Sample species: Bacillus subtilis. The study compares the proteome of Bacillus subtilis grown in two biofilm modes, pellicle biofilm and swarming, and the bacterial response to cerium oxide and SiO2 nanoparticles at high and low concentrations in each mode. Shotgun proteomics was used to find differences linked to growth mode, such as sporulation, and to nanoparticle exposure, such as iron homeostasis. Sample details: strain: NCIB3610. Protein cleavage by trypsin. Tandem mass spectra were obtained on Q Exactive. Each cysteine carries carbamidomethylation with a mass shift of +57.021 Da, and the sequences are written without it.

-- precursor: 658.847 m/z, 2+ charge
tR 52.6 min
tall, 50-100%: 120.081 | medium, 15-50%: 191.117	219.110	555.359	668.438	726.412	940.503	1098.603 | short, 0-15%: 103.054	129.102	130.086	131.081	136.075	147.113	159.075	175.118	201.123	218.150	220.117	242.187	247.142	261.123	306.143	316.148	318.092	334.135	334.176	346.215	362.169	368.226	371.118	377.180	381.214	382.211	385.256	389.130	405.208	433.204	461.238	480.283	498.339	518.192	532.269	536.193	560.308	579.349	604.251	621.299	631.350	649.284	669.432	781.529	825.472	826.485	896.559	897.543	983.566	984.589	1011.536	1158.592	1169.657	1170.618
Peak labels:
- 147.113: y1 +K
- 218.150: y2 +A
- 381.214: y3 +Y
- 480.283: y4 +V
- 579.349: y5 +V
- 726.412: y6 +F
- 825.472: y7 +V
- 940.503: y8 +D
- 1011.536: y9 +A
- 1158.592: y10 +F
- 159.075: b2 +SA
- 306.143: b3 +F
- 377.180: b4 +A
- 129.102: y1-H2O
- 130.086: y1-NH3
- 201.123: y2-NH3
- 131.081: a2
- 191.117: AF-CO internal
- 219.110: AF internal
- 247.142: VF internal
- 334.135: FAD internal
- 334.176: VYA internal
- 362.169: DVF internal
- 433.204: FADV internal
- 461.238: DVFV internal
- 120.081: imm. F
- 136.075: imm. Y
Putative IDs:
1) SAFADVFVVYAK	99%
Modifications: none
Chemical formula: C64H93N13O17
Matched intensity: 64%
Backbone bonds with an ion: 10 of 11
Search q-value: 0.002
Source protein: Probable acyl-CoA dehydrogenase (fadE, O32176)
Position in protein: 187-198
Measured neutral mass: 1315.679 Da
Peptide ends: one end was not made by the enzyme
Order not shown by the fragments: S1-A2